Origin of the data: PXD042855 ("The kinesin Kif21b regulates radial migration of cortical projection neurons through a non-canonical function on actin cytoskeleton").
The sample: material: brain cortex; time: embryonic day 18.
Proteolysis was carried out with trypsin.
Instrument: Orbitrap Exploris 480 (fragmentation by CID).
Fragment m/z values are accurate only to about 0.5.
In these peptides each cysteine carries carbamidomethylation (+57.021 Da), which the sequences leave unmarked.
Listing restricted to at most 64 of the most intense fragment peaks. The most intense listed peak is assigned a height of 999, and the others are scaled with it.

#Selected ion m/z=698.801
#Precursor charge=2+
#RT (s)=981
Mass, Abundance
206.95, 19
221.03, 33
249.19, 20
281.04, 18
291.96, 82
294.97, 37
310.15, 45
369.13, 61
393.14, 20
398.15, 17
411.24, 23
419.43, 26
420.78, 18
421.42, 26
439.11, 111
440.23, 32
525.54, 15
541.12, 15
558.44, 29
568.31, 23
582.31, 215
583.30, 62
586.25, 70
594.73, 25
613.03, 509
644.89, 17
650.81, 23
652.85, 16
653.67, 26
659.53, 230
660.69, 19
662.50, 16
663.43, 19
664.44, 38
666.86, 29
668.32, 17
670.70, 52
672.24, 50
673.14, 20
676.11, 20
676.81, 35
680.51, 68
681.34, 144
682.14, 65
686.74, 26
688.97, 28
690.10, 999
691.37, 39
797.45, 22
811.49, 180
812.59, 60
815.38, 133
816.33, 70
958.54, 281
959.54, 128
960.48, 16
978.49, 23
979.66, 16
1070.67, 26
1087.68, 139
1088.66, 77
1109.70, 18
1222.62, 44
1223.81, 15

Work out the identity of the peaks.
y3 +MIR = 419.43; y4 +Y = 582.31; y6 +ND = 811.49; y7 +F = 958.54; y8 +E = 1087.68; y9²⁺ +H = 613.03; b3 +GDH = 310.15; b4 +E = 439.11; b5 +F = 586.25; b7 +ND = 815.38; b8 +Y = 978.49; b10 +MI = 1222.62; y5-NH3 = 680.51; y8-NH3 = 1070.67; b3-H2O = 291.96; b5-H2O = 568.31; b7-H2O = 797.45; a4 = 411.24; prec-H2O²⁺ = 690.10; b4 iso1 = 440.23; y4 iso1 = 583.30; y6 iso1 = 812.59; b7 iso1 = 816.33; y7 iso1 = 959.54; b8 iso1 = 979.66; y8 iso1 = 1088.66; b10 iso1 = 1223.81

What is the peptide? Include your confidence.
GDHEFNDYMIR (99%)